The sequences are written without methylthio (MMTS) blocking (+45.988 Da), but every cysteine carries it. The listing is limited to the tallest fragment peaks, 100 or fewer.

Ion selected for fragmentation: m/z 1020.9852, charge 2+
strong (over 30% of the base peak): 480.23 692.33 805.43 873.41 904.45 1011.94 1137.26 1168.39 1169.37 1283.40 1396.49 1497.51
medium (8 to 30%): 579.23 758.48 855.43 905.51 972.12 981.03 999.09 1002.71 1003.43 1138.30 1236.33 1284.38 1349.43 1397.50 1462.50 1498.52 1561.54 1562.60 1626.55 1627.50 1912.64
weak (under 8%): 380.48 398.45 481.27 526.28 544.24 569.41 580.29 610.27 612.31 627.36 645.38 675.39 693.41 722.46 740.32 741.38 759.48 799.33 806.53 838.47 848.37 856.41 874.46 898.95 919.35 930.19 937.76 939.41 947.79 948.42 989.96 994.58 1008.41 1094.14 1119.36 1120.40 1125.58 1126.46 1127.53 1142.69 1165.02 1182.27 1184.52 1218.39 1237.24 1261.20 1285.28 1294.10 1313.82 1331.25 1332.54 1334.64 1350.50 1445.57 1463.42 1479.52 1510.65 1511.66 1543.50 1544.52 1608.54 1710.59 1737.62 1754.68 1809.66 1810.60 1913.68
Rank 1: KGTQETLDCDVLLVCVGR
Probability: 0.99
Also possible: n/a
Modifications: only the fixed ones
Elemental formula: C83H145N23O28S4
Backbone bonds with an ion: 14 of 17
Order not fixed by the main ion series: G2-T3, C9-D10, G17-R18
Peak annotations:
480.23 → y4
481.27 → y4+i
526.28 → b5-H2O
544.24 → b5
579.23 → y5
580.29 → y5+i
692.33 → y6
693.41 → y6+i
758.48 → b7
759.48 → b7+i
805.43 → y7
806.53 → y7+i
855.43 → b8-H2O
873.41 → b8
874.46 → b8+i
904.45 → y8
905.51 → y8+i
1011.94 → p-H2O(2+)
1119.36 → b10-H2O
1137.26 → b10
1138.30 → b10+i
1168.39 → y10
1169.37 → y10+i
1218.39 → b11-H2O
1236.33 → b11
1237.24 → b11+i
1283.40 → y11
1284.38 → y11+i
1332.54 → b12-NH3
1349.43 → b12
1350.50 → b12+i
1396.49 → y12
1397.50 → y12+i
1445.57 → b13-NH3
1462.50 → b13
1463.42 → b13+i
1479.52 → y13-H2O
1497.51 → y13
1498.52 → y13+i
1543.50 → b14-H2O
1561.54 → b14
1562.60 → b14+i
1608.54 → y14-H2O
1626.55 → y14
1627.50 → y14+i
1710.59 → b15
1737.62 → y15-NH3
1754.68 → y15
1809.66 → b16
1810.60 → b16+i
1912.64 → y17
1913.68 → y17+i

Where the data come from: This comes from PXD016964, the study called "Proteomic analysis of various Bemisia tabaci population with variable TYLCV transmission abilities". Source species: Bemisia tabaci. Recorded for this sample: material: whole adult insects; medium: cotton seedlings. Proteins were digested with trypsin. Instrument | LTQ Orbitrap Velos. Fragment tolerance: 0.5 m/z.